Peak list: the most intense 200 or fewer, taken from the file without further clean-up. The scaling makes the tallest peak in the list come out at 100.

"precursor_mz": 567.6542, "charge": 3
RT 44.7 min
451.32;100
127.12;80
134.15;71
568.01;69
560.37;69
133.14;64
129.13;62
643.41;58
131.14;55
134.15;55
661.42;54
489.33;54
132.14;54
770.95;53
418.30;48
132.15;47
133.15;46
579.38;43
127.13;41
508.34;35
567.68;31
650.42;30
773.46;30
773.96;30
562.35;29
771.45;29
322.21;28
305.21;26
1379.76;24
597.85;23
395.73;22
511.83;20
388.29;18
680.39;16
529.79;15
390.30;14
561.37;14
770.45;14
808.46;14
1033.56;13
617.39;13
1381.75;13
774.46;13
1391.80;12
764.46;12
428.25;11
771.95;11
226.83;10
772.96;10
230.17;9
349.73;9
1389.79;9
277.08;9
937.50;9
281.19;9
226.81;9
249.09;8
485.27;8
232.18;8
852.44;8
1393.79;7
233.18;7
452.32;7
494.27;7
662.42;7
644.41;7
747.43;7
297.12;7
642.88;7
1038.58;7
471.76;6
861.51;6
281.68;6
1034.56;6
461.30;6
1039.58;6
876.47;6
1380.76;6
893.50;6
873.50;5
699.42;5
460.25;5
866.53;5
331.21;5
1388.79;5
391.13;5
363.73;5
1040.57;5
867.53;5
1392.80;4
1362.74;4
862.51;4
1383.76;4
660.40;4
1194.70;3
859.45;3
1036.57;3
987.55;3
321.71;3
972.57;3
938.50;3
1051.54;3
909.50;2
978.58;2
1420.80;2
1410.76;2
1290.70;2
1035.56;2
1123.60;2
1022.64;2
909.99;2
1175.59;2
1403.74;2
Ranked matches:
- [+304.2071]-IAATM[+15.9949]ENAQK[+304.2071] (99%)
Modified residues: a TMTpro tag on the N-terminus, oxidation on M5 and a TMTpro tag on K10
Chemical formula: C60[13C]14H127N15[15N]4O23S
Theoretical neutral mass: 1699.9424 Da
Share of listed intensity explained: 61%
Bonds covered: 9 of 9
Protein's organism: Escherichia coli
Neutral mass: 1699.941 Da
Stretches of unproven order: none
Peak assignments: 451.32 y1, 127.12 reporter, 134.15 reporter, 560.37 b3, 133.14 reporter, 129.13 reporter, 643.41 b4-H2O, 131.14 reporter, 134.15 reporter, 661.42 b4, 489.33 b2, 132.14 reporter, 418.30 b1, 132.15 reporter, 133.15 reporter, 579.38 y2, 127.13 reporter, 650.42 y3, 562.35 y2-NH3, 305.21 tag ion, 390.30 a1, 561.37 y2-H2O, 808.46 b5, 764.46 y4, 277.08 internal M[+15.9949]E, 937.50 b6, 249.09 internal TM[+15.9949], 452.32 y1 isotope, 662.42 b4 isotope, 644.41 b4-H2O isotope, 747.43 y4-NH3, 281.68 y2-NH3 2+, 876.47 y5-NH3, 893.50 y5, 873.50 b6-CH4SO, 391.13 internal M[+15.9949]EN, 987.55 b7-CH4SO, 938.50 b6 isotope, 1051.54 b7, 909.50 a6

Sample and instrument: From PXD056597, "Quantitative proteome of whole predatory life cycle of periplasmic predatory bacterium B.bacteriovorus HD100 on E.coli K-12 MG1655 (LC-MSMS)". Derived from Bdellovibrio bacteriovorus HD100. Experimental condition: strain: HD100 and K-12 MG1655; material: cell pellet; genotype: wild type; medium: Ca/HEPES buffer. Enzymatic digestion was performed using trypsin. Instrument for these spectra: Orbitrap Fusion Lumos.